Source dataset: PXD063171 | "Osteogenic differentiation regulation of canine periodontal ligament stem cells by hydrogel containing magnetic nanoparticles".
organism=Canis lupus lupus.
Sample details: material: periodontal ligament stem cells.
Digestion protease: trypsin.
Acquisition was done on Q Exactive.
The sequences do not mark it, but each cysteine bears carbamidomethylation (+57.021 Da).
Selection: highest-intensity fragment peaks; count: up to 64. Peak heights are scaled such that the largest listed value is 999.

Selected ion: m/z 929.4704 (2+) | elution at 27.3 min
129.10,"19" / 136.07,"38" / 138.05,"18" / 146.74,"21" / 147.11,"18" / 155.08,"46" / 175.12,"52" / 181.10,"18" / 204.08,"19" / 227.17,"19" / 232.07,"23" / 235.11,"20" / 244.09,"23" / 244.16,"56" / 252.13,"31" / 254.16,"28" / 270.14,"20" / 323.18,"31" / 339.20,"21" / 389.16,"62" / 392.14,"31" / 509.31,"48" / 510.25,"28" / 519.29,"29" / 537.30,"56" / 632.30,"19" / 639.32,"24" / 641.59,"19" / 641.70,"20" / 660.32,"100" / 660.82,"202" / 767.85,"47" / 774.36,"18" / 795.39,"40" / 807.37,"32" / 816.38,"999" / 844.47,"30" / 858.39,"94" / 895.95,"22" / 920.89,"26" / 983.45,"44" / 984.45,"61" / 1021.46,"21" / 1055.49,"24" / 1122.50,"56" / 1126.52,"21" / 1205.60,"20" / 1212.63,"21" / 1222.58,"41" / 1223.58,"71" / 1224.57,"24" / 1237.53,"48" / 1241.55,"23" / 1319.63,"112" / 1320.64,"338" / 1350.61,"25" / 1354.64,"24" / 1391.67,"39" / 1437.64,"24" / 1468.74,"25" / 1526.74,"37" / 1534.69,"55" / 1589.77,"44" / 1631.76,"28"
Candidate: LLPPSLDTYPEGGEVDR
Reliability: 99%
Also possible: n/a
Modifications: none; Molecular formula: C82H128N20O29; Matched intensity: 44%; Protein: Protocadherin 18 (PCDH18, A0A8C0S7N7); Protein positions: 1009-1025; Protein's organism: Canis lupus; Stretches of unproven order: P10-E11, G12-D16
Assigned peaks: 136.07 is imm Y | 175.12 is y_1 | 227.17 is b_2 | 244.09 is EGG internal | 510.25 is PPSLD internal | 632.30 is y_6 | 767.85 is y_14 2+ | 807.37 is y_15-H2O 2+ | 816.38 is y_15 2+ | 858.39 is y_8 | 1021.46 is y_9 | 1122.50 is y_10 | 1237.53 is y_11 | 1350.61 is y_12 | 1437.64 is y_13 | 1534.69 is y_14 | 1631.76 is y_15